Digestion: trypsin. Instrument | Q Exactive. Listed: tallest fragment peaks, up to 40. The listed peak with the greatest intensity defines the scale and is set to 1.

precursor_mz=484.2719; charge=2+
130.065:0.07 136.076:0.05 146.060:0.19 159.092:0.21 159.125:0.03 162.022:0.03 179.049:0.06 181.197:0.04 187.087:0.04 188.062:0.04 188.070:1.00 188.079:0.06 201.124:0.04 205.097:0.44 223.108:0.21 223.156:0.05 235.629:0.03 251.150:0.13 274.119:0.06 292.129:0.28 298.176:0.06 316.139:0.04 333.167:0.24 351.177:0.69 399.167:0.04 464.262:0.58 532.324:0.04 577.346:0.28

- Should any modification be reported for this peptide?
  No, there is none to report.

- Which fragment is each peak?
  y_1 (205.097); y_2 (292.129); b_3 (351.177); b_4 (464.262); b_5 (577.346); y_1-H2O (187.087); y_2-H2O (274.119); b_3-H2O (333.167); int. HI-CO (223.156); int. HI (251.150); imm(W) (159.092)

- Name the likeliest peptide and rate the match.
  NVHIIVSW (confidence 0.99)